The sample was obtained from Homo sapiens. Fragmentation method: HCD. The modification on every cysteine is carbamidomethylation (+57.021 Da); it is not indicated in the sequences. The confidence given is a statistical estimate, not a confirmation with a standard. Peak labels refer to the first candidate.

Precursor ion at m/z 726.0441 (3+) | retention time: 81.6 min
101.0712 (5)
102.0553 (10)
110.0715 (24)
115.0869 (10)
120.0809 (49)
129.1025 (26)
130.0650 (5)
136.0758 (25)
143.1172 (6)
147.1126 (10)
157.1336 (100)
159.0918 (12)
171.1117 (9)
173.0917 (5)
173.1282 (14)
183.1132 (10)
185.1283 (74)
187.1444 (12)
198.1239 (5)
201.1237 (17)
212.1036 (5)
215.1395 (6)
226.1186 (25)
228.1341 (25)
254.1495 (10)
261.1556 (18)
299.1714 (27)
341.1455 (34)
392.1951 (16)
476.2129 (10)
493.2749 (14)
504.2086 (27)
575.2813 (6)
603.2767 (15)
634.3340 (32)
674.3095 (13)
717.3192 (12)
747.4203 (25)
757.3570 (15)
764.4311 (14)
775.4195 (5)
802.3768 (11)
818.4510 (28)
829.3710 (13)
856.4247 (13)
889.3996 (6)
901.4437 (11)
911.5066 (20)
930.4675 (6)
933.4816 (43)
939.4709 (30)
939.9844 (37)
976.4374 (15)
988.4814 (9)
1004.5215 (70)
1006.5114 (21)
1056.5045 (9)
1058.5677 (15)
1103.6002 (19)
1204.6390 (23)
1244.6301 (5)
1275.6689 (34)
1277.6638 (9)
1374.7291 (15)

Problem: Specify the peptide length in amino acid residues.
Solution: The peptide has 20 residues.

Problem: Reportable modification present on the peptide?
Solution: None to report.

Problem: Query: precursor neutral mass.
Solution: Take the m/z, subtract 1.00728, multiply what remains by 3, and you get 2175.110 Da.

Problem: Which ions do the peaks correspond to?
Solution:
ion	m/z
y2	261.1556
y5	634.3340
y6	747.4203
y7	818.4510
y8	933.4816
y9	1004.5215
y10	1103.6002
y11	1204.6390
y12	1275.6689
y13	1374.7291
y17++	939.4709
b2	185.1283
b3	299.1714
b7	802.3768
b8	901.4437
y17-H2O++	930.4675
b10-NH3	1056.5045
a2	157.1336
int. VA-CO	143.1172
int. VA	171.1117
int. AT	173.0917
int. TV-CO	173.1282
int. TV-H2O	183.1132
int. PQ-CO	198.1239
int. TV	201.1237
int. NP	212.1036
int. PQ	226.1186
int. LN	228.1341
int. PQD	341.1455
int. PQDY	504.2086
int. PQDYV	603.2767
int. PQDYVA	674.3095
immonium Q	101.0712
immonium Y	136.0758

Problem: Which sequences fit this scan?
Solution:
- ALNPQDYVATVADALKMNKN - 0.99

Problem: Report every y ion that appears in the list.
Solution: y2, y5, y6, y7, y8, y9, y10, y11, y12, y13 and y17.